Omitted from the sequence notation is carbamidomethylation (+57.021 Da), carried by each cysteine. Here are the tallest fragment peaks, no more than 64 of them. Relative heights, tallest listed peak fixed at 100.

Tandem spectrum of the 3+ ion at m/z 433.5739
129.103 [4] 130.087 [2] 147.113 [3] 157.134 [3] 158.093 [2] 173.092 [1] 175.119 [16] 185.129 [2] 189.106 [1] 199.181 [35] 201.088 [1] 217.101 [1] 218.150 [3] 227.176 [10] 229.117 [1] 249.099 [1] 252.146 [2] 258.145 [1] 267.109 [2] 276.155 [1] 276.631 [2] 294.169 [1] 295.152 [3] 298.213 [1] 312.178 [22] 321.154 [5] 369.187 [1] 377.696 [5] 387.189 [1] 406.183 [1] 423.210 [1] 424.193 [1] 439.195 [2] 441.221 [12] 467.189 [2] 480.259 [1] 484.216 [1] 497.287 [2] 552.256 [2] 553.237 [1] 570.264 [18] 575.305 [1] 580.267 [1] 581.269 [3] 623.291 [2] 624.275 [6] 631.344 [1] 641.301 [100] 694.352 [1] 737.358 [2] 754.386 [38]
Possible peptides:
  KRPDQVAVEEK - 0.90
Modifications: none | Chemical formula: C55H95N17O19 | Backbone bonds with an ion: 4 of 10 | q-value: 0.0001 | Order not fixed by the main ion series: K1-D4, Q5-V6, A7-E9
What each peak is:
m/z 147.113: y1
m/z 276.155: y2
m/z 575.305: y5
m/z 497.287: b4
m/z 129.103: y1-H2O
m/z 130.087: y1-NH3
m/z 258.145: y2-H2O
m/z 387.189: y3-H2O
m/z 480.259: b4-NH3

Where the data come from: Sample organism: Moorella thermoacetica ATCC 39073. Recorded for this sample: strain: ATCC 39073. The digestion used trypsin. The peptide ions were fragmented by HCD; the mass spectrometer was Orbitrap Fusion Lumos.